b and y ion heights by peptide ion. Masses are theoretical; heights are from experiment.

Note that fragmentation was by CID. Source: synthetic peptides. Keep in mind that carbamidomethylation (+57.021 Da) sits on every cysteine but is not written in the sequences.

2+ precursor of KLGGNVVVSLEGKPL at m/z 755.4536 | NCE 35
229.15 26 y2+
242.19 1 b2+
299.21 1 b3+
334.71 1 b7++
356.23 1 b4+
357.25 3 y3+
372.22 1 y7++
384.24 1 b8++
414.27 11 y4+
421.75 1 y8++
470.27 2 b5+
471.29 1 y9++
484.30 1 b10++
543.31 5 y5+
548.82 1 b11++
569.34 22 b6+
577.33 1 b12++
577.84 1 y11++
606.35 1 y12++
641.38 10 b13++
656.40 6 y6+
668.41 31 b7+
689.91 28 b14++
691.41 6 y14++
743.43 20 y7+
767.48 48 b8+
842.50 15 y8+
854.51 14 b9+
941.57 14 y9+
967.59 33 b10+
1040.64 6 y10+
1096.64 89 b11+
1153.66 51 b12+
1154.68 26 y11+
1211.70 1 y12+
1268.72 13 y13+
1281.75 100 b13+
1378.81 1 b14+
1381.80 9 y14+

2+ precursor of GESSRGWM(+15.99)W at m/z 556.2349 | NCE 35
187.07 7 b2+
205.10 35 y1+
274.10 2 b3+
352.13 49 y2+
361.14 1 b4+
380.67 1 b7++
454.19 42 b8++
463.20 43 y7++
517.24 21 b5+
527.72 4 y8++
538.21 35 y3+
574.26 7 b6+
595.23 10 y4+
751.33 3 y5+
760.34 57 b7+
838.37 9 y6+
907.37 100 b8+
925.40 26 y7+

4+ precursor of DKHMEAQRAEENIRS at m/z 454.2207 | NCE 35
171.41 1 b4+++
188.12 2 y3++
191.10 3 b3++
214.43 1 b5+++
238.11 1 b6+++
244.13 4 b2+
245.14 3 y4++
256.62 2 b4++
262.15 11 y2+
280.79 1 b7+++
309.66 1 y5++
321.14 15 b5++
332.83 4 b8+++
356.51 9 b9+++
356.66 9 b6++
368.19 1 y9+++
374.19 1 y6++
375.24 21 y3+
381.19 15 b3+
391.87 3 y10+++
399.52 13 b10+++
409.70 2 y7++
442.53 22 b11+++
480.55 9 b12+++
487.75 11 y8++
489.28 22 y4+
498.74 1 b8++
512.23 6 b4+
518.24 9 b13+++
534.26 7 b9++
551.78 38 y9++
566.95 9 y14+++
570.28 7 b14+++
587.30 100 y10++
598.78 7 b10++
618.32 9 y5+
641.27 3 b5+
651.82 71 y11++
663.30 12 b11++
712.31 4 b6+
717.34 12 y12++
720.32 11 b12++
747.36 2 y6+
776.86 1 b13++
785.87 1 y13++
818.40 2 y7+
840.37 1 b7+
1173.60 1 y10+
1196.55 1 b10+

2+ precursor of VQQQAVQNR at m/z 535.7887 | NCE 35
175.12 14 y1+
228.13 39 b2+
289.16 23 y2+
294.17 5 y5++
356.19 3 b3+
358.20 10 y6++
417.22 55 y3+
422.23 26 y7++
484.25 10 b4+
486.25 31 y8++
516.29 78 y4+
555.29 18 b5+
587.33 21 y5+
654.36 37 b6+
715.38 37 y6+
782.42 9 b7+
843.44 100 y7+

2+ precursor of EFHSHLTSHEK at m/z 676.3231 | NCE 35
276.16 10 y2+
277.12 8 b2+
301.15 3 y5++
376.18 9 b6++
413.21 14 y3+
414.18 24 b3+
426.22 5 y7++
469.74 5 y8++
470.22 5 b8++
500.25 30 y4+
501.21 23 b4+
538.27 100 y9++
538.75 43 b9++
601.29 52 y5+
603.27 88 b10++
611.80 44 y10++
638.27 18 b5+
714.38 23 y6+
751.35 17 b6+
851.44 40 y7+
852.40 25 b7+
938.47 78 y8+
939.43 25 b8+
1075.53 19 y9+
1076.49 16 b9+
1205.53 33 b10+
1222.60 4 y10+

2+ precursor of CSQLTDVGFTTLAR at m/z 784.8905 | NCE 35
246.16 4 y2+
248.07 2 b2+
359.24 6 y3+
376.13 16 b3+
383.22 1 y7++
460.29 12 y4+
489.21 15 b4+
490.26 3 y9++
561.34 24 y5+
590.26 9 b5+
597.33 1 y11++
661.36 5 y12++
704.88 1 y13++
705.29 13 b6+
708.40 19 y6+
765.43 100 y7+
804.36 20 b7+
861.38 7 b8+
864.49 26 y8+
979.52 44 y9+
1008.45 10 b9+
1080.57 61 y10+
1109.49 6 b10+
1193.65 23 y11+
1210.54 2 b11+
1321.71 5 y12+
1323.62 3 b12+
1394.66 3 b13+
1408.74 1 y13+

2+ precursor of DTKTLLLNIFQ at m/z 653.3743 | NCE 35
217.08 1 b2+
294.14 31 y2+
345.18 1 b3+
393.24 1 b7++
407.23 8 y3+
446.22 2 b4+
450.26 1 b8++
506.81 3 b9++
521.27 81 y4+
545.34 2 y9++
559.31 10 b5+
580.34 6 b10++
595.86 1 y10++
634.36 29 y5+
672.39 23 b6+
747.44 13 y6+
785.48 100 b7+
860.52 3 y7+
899.52 14 b8+
961.57 4 y8+
1012.60 29 b9+
1089.67 1 y9+
1159.67 19 b10+

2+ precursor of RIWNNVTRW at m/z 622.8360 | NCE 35
205.10 7 y1+
270.19 4 b2+
281.16 1 y4++
338.18 1 y5++
342.68 2 b5++
361.20 6 y2+
392.22 2 b6++
395.20 1 y6++
442.74 6 b7++
456.27 7 b3+
462.25 6 y3+
488.24 1 y7++
520.79 100 b8++
544.79 1 y8++
561.31 6 y4+
570.31 11 b4+
675.36 5 y5+
684.36 19 b5+
783.43 33 b6+
789.40 13 y6+
884.47 25 b7+
975.48 23 y7+
1040.57 8 b8+
1088.56 20 y8+

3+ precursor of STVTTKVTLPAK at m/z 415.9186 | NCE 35
147.11 4 y1+
158.10 1 y3++
189.09 16 b2+
214.65 1 y4++
218.15 1 y2+
265.17 2 y5++
288.16 3 b3+
309.68 3 b6++
314.71 14 y6++
315.20 14 y3+
359.21 8 b7++
378.75 5 y7++
389.20 5 b4+
428.29 4 y4+
429.28 7 y8++
466.28 3 b9++
479.80 55 y9++
490.25 1 b5+
514.80 3 b10++
529.33 100 y5+
550.32 8 b11++
618.35 2 b6+
628.40 3 y6+
717.41 3 b7+
756.50 1 y7+
818.46 1 b8+
931.55 1 b9+

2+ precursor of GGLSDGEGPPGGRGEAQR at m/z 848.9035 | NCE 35
303.18 1 y2+
315.17 1 b4+
374.21 9 y3+
430.19 1 b5+
464.24 1 y9++
487.21 1 b6+
503.26 1 y4+
512.77 8 y10++
541.28 42 y11++
560.28 7 y5+
569.27 1 b13++
605.80 1 y12++
634.31 100 y13++
662.30 1 b15++
673.28 1 b8+
691.82 2 y14++
697.82 1 b16++
716.38 1 y6+
735.34 2 y15++
761.85 1 b17++
770.33 1 b9+
773.40 1 y7+
791.88 3 y16++
820.39 1 y17++
867.38 3 b10+
924.41 1 b11+
927.48 1 y9+
981.43 1 b12+
1024.53 1 y10+
1081.55 2 y11+
1137.53 4 b13+
1194.55 1 b14+
1210.59 1 y12+
1267.61 1 y13+
1323.59 8 b15+
1382.64 1 y14+
1394.63 1 b16+
1469.67 1 y15+
1522.69 5 b17+
1582.76 1 y16+

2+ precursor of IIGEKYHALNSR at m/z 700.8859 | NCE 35
227.18 7 b2+
262.15 4 y2+
284.20 4 b3+
349.19 2 y6++
376.19 10 y3+
413.24 11 b4+
421.23 1 b7++
430.72 3 y7++
456.75 1 b8++
489.28 24 y4+
494.77 20 y8++
513.29 1 b9++
541.33 11 b5+
559.29 4 y9++
560.32 46 y5+
570.31 3 b10++
587.80 100 y10++
644.34 42 y11++
697.37 7 y6+
704.40 1 b6+
841.46 18 b7+
860.44 95 y7+
912.49 10 b8+
988.53 27 y8+
1025.58 9 b9+
1117.57 2 y9+
1139.62 4 b10+
1174.60 32 y10+
1226.65 3 b11+
1287.68 1 y11+